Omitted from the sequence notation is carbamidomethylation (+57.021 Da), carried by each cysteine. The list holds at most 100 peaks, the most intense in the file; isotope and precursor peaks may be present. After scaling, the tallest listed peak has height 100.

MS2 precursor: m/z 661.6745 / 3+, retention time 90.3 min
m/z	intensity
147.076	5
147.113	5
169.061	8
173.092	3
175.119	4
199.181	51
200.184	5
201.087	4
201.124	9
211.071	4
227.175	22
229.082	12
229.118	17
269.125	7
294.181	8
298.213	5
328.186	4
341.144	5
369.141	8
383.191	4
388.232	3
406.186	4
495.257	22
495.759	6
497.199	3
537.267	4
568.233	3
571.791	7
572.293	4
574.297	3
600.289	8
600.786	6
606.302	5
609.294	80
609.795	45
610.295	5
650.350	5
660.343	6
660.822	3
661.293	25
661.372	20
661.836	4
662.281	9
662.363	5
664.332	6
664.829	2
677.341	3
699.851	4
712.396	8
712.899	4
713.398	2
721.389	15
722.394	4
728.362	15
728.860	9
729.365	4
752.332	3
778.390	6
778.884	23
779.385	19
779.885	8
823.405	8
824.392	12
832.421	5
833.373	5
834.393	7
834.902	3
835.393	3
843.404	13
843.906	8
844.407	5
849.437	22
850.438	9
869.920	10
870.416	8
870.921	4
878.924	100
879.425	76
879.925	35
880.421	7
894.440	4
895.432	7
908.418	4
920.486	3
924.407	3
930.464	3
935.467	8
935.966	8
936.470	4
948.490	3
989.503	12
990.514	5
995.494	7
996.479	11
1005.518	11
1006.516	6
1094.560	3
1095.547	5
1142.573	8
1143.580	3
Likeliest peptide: IIAETGAGQHGVATATVCAR
Probability correct: 99%
Alternative assignments: n/a
Chemical formula: C82H139N27O28S | Precursor error: +0.7 ppm | Intensity explained: 51% | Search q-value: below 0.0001 | Observed mass: 1982.002 Da
Peak labels:
  878.924 y18++
  879.425 y18++ iso1
  199.181 a2
  879.925 y18++ iso2
  778.884 y16++
  227.175 b2
  779.385 y16++ iso1
  728.362 y15++
  843.404 y17++
  1005.518 y10
  869.920 y18-H2O++
  728.860 y15++ iso1
  201.124 int(TV)
  935.467 y19++
  1142.573 y11
  935.966 y19++ iso1
  843.906 y17++ iso1
  779.885 y16++ iso2
  870.416 y18-H2O++ iso1
  834.393 y17-H2O++
  880.421 y18++ iso3
  571.791 y11++
  664.332 y13++
  778.390 y7
  1006.516 y10 iso1
  200.184 a2 iso1
  606.302 y5
  844.407 y17++ iso2
  298.213 b3
  175.119 y1
  870.921 y18-H2O++ iso2
  936.470 y19++ iso2
  406.186 y3
  729.365 y15++ iso2
  201.087 int(AE)
  572.293 y11++ iso1
  699.851 y14++
  1143.580 y11 iso1
  948.490 y9
  677.341 y6
  834.902 y17-H2O++ iso1
  173.092 int(AT)
  664.829 y13++ iso1

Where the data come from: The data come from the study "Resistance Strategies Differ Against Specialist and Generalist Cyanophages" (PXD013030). Recorded for this sample: organism: Synechococcus; treatment: cyanophage infection. Proteolytic enzyme: trypsin. These are HCD spectra acquired on Q Exactive.